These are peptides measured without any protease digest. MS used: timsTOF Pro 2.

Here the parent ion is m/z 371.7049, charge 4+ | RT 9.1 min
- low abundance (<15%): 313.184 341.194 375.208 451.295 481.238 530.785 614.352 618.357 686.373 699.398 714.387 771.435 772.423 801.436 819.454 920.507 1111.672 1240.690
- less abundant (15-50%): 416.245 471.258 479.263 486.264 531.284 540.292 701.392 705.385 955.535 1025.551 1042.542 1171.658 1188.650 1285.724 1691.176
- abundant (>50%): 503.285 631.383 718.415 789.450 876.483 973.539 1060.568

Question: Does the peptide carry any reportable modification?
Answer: No.

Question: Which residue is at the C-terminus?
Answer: Glutamine, i.e. Q.

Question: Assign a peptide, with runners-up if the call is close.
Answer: TPPKSPSASKSRLQ, confident

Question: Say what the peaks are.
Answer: 313.184 [PKS internal]; 471.258 [PSASK internal]; 486.264 [y4-NH3]; 503.285 [y4]; 530.785 [y10(2+)]; 614.352 [y5-NH3]; 631.383 [y5]; 701.392 [y6-NH3]; 718.415 [y6]; 771.435 [y7-H2O]; 772.423 [y7-NH3]; 789.450 [y7]; 876.483 [y8]; 955.535 [y9-H2O]; 973.539 [y9]; 1042.542 [y10-H2O]; 1060.568 [y10]; 1188.650 [y11]; 1285.724 [y12]

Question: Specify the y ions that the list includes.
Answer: y4, y5, y6, y7, y8, y9, y10, y11 and y12.

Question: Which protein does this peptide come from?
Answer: Microtubule-associated protein tau (Mapt, P19332), residues 542 to 555; the same sequence is also encoded elsewhere (other genes: 1).

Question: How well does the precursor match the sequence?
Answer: -16.8 ppm, based on a calculated m/z of 371.7111.

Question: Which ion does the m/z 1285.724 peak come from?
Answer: That peak, m/z 1285.724, is y12: the last 12 residues (PKSPSASKSRLQ), charge 1+.